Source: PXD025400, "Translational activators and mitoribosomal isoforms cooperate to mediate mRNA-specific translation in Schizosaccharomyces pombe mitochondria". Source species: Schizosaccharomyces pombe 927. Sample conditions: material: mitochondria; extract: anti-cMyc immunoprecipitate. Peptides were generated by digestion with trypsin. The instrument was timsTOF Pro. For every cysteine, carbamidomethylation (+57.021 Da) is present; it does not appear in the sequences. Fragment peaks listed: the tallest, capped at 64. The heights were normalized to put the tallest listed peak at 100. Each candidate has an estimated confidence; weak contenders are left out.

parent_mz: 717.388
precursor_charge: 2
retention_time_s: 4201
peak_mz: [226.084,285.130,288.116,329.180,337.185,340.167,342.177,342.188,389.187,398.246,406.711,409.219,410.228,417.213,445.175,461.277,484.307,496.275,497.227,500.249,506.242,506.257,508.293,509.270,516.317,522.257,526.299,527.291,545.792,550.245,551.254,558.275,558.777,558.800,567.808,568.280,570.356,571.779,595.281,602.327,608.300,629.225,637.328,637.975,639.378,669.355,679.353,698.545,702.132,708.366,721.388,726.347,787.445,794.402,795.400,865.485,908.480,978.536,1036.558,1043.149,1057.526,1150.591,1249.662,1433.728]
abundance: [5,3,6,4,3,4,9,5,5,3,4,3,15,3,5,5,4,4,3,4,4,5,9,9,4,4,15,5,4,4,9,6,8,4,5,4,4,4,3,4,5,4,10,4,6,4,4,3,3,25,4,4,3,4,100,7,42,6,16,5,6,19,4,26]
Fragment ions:
m/z 409.219: y3
m/z 508.293: y4
m/z 637.328: y5
m/z 708.366: y6
m/z 795.400: y7
m/z 908.480: y8
m/z 1036.558: y9
m/z 1150.591: y10
m/z 1249.662: y11
m/z 398.246: b4
m/z 526.299: b5
m/z 639.378: b6
m/z 509.270: b5-NH3
m/z 288.116: int. SAE
m/z 329.180: int. QLS
m/z 342.177: int. VNQ
Proposed peptide: ALVNQLSAEVYAR 0.99
PTMs: none
Elemental formula: C63H104N18O20
Explained intensity: 53%
Bonds covered: 9 of 12